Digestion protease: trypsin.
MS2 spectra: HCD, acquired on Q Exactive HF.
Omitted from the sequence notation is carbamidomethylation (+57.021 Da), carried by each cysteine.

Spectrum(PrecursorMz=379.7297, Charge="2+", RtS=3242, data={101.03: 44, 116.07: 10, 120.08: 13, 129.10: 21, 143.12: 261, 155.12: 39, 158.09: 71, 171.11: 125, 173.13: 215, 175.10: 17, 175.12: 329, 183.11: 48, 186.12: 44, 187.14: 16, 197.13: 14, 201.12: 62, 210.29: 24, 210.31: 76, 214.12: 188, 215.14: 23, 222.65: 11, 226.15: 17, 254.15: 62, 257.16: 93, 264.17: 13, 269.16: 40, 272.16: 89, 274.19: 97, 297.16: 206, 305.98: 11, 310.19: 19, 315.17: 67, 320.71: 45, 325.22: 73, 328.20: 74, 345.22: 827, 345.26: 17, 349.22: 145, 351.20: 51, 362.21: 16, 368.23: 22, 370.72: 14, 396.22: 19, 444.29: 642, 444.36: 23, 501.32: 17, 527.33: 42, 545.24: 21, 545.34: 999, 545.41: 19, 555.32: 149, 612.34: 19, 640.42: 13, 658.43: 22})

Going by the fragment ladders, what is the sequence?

The neutral mass is 757.445 Da for the 2+ precursor at m/z 379.7297.

y series, C-terminal residue first, counted from water plus a proton (19.018):
y1 175.12: +156.10 = R
y2 274.19: +99.07 = V
y3 345.22: +71.03 = A
y4 444.29: +99.07 = V
y5 545.34: +101.05 = T
y6 658.43: +113.09 = L/I
Remaining mass between the last y ion and MH+: 100.02 = G with the terminal +43.01

b ions read from the N-terminal end; the starting point is a proton (1.007):
b1 101.03: +100.02 = G with the terminal +43.01
b2 214.12: +113.09 = L/I
b3 315.17: +101.05 = T

The peptide assignment is (carb)-GLTVAVR, for which the calculated mass is 757.445 Da. Note that the steps do not separate L from I.

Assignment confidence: strong
Matched peaks:
y1: 175.12
y2: 274.19
y3: 345.22
y4: 444.29
y4++: 222.65
y5: 545.34
y6: 658.43
b1: 101.03
b2: 214.12
b3: 315.17
y1-NH3: 158.09
y2-NH3: 257.16
y3-NH3: 328.20
y5-H2O: 527.33
y5-H2O++: 264.17
y6-H2O: 640.42
y6-H2O++: 320.71
b3-H2O: 297.16
b4-H2O: 396.22
a2: 186.12
prec-H2O++: 370.72
internal VA-CO: 143.12
internal VA: 171.11
internal TV-CO: 173.13
internal TV-H2O: 183.11
internal LT-CO: 187.14
internal LT-H2O: 197.13
internal TV: 201.12
internal LT: 215.14
internal TVA-H2O: 254.15
internal TVA: 272.16